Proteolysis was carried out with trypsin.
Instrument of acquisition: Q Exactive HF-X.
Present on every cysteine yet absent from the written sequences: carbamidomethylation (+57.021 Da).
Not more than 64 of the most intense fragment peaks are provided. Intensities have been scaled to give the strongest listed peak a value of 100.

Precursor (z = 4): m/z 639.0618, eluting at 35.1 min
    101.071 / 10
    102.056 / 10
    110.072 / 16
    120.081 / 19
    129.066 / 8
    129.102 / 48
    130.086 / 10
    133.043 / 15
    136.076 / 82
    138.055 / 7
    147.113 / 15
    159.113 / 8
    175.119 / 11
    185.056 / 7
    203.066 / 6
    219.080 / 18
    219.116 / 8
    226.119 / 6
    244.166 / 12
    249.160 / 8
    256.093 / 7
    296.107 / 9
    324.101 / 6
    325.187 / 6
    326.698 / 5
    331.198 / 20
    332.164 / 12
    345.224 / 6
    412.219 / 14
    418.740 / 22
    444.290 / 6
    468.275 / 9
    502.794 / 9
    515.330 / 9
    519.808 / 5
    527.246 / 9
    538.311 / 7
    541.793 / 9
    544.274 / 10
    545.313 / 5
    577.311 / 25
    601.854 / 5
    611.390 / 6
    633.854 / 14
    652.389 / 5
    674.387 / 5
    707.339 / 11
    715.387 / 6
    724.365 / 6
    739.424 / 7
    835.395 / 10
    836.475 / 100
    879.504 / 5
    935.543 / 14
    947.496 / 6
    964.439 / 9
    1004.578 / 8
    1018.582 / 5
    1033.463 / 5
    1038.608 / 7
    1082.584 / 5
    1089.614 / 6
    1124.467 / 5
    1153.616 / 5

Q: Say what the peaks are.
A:
175.119 → y_1
345.224 → y_3
444.290 → y_4
515.330 → y_5
652.389 → y_6
326.698 → y_6++
739.424 → y_7
836.475 → y_8
418.740 → y_8++
935.543 → y_9
468.275 → y_9++
1082.584 → y_10
541.793 → y_10++
1153.616 → y_11
577.311 → y_11++
633.854 → y_12++
715.387 → y_13++
544.274 → b_5
707.339 → b_6
835.395 → b_7
964.439 → b_8
1124.467 → b_9
1018.582 → y_10-CH4SO
1089.614 → y_11-CH4SO
545.313 → y_11-CH4SO++
601.854 → y_12-CH4SO++
412.219 → b_4-H2O
527.246 → b_5-NH3
219.080 → internal AM(+15.99)
296.107 → internal CY-CO
324.101 → internal CY
332.164 → internal LAM(+15.99)
101.071 → imm Q
102.056 → imm E
110.072 → imm H
133.043 → imm C(cam)
136.076 → imm Y

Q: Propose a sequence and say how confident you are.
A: KSVDNYQECYLAM(+15.99)VPSHAVVAR - high, 99%

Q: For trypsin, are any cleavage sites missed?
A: No cut occurred after K1, so the count is 1.

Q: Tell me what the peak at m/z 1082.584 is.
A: That peak, m/z 1082.584, is y_10: the last 10 residues (MVPSHAVVAR), charge 1+.